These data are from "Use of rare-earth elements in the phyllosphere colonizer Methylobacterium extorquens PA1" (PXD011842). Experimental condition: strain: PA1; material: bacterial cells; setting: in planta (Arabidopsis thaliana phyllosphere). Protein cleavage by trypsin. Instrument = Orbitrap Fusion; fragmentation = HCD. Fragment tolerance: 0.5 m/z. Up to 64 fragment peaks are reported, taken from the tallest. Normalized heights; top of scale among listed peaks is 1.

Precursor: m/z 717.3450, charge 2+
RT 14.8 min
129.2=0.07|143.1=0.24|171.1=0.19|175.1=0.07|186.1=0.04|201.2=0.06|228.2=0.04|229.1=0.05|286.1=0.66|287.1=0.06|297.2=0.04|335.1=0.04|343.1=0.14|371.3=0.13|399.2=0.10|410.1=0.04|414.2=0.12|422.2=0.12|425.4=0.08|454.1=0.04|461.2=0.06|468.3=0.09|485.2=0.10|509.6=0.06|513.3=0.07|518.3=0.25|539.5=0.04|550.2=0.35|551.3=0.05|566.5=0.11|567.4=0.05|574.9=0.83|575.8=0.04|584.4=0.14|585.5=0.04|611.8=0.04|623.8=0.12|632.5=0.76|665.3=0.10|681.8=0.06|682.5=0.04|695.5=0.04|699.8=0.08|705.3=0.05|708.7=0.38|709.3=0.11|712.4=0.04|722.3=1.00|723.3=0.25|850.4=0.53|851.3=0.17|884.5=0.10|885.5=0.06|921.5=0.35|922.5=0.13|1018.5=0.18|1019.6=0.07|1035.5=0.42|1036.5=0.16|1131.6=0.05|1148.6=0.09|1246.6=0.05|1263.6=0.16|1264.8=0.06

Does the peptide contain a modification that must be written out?
Yes, the peptide has carbamidomethylation on C12.

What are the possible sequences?
AVDLNAKGDQSC[+57.0215]R, probability 99%

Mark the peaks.
a_2 = 143.1; b_2 = 171.1; y_1 = 175.1; b_3 = 286.1; y_2 = 335.1; a_4 = 371.3; b_4 = 399.2; y_3 = 422.2; y_8²⁺ = 461.2; a_5 = 485.2; b_5 = 513.3; y_9²⁺ = 518.3; y_4 = 550.2; y_4 M+1 = 551.3; y_10²⁺ = 574.9; b_6 = 584.4; b_6 M+1 = 585.5; y_11²⁺ = 632.5; y_5 = 665.3; y_12²⁺ = 681.8; b_7-NH3 = 695.5; y_6-NH3 = 705.3; precursor-H2O²⁺ = 708.7; b_7 = 712.4; y_6 = 722.3; y_6 M+1 = 723.3; y_7 = 850.4; y_7 M+1 = 851.3; b_9 = 884.5; b_9 M+1 = 885.5; y_8 = 921.5; y_8 M+1 = 922.5; y_9-NH3 = 1018.5; y_9-NH3 M+1 = 1019.6; y_9 = 1035.5; y_9 M+1 = 1036.5; y_10-NH3 = 1131.6; y_10 = 1148.6; y_11-NH3 = 1246.6; y_11 = 1263.6; y_11 M+1 = 1264.8

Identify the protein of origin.
Uncharacterized protein (KEC54_21510, A0AAX3WC83), residues 180 to 192 (not unique: other genes encoding it, 1).

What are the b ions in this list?
b2, b3, b4, b5, b6, b7 and b9.

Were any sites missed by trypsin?
Count: 1. Location: after K7.

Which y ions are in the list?
y1, y2, y3, y4, y5, y6, y7, y8, y9, y10, y11 and y12.